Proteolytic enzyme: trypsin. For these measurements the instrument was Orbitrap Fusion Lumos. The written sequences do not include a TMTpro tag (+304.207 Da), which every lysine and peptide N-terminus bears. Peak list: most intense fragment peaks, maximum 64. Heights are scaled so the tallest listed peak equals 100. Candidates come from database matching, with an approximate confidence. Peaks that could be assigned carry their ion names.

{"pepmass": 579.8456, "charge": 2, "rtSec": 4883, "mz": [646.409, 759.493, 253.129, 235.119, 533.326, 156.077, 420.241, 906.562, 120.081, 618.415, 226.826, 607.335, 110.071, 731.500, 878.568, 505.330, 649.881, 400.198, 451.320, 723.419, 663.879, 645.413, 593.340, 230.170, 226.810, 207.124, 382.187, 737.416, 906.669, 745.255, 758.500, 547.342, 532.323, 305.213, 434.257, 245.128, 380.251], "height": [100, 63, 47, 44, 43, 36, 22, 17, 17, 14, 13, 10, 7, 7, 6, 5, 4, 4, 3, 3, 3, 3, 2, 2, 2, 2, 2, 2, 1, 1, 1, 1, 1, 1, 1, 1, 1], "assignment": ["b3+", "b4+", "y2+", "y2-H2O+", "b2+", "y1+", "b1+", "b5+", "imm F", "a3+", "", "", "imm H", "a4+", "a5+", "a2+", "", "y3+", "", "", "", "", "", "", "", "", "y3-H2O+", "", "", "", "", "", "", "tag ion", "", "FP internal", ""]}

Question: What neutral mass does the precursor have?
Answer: 1157.677 Da, i.e. (m/z − 1.00728) × 2.

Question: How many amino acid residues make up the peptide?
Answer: Residues: 7.

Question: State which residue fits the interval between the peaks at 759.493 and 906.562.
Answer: Measured gap 147.069 versus residue mass 147.068: a match to phenylalanine (F).

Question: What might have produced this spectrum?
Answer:
1. DLIIFPH	near certain